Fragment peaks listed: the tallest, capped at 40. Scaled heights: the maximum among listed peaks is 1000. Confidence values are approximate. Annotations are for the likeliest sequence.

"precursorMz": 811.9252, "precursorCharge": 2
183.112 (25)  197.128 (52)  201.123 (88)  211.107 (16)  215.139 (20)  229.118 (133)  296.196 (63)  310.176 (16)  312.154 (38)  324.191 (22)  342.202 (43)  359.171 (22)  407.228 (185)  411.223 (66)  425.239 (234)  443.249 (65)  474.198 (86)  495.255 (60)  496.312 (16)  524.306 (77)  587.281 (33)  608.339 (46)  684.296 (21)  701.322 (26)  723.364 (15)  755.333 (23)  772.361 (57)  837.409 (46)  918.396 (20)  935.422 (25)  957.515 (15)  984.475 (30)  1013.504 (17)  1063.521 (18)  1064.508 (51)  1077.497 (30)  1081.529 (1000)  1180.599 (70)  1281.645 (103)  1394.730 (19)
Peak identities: 1081.529 -> y9, 425.239 -> b4-H2O, 229.118 -> b2, 1281.645 -> y11, 201.123 -> a2, 474.198 -> internal PFND, 524.306 -> b5-H2O, 1180.599 -> y10, 443.249 -> b4, 495.255 -> y4, 197.128 -> internal VP, 1064.508 -> y9-NH3, 608.339 -> y5, 837.409 -> y7, 342.202 -> b3, 587.281 -> internal PFNDI, 984.475 -> y8, 701.322 -> internal PFNDIN, 359.171 -> internal PFN, 324.191 -> b3-H2O, 215.139 -> internal IT, 1394.730 -> y12, 1063.521 -> y9-H2O, 211.107 -> b2-H2O, 310.176 -> y2, 723.364 -> y6
Interpretation: EVITVPFNDINAYK, probability 0.99
Molecular formula: C75H115N17O23 | Calculated monoisotopic mass: 1621.8352 Da | Bonds covered: 10 of 13 | Measured neutral mass: 1621.836 Da

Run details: The sample is from Staphylococcus aureus. Sample details: extract: insoluble protein fraction, trypsin digest. Digestion enzyme: trypsin. Which instrument? Q Exactive.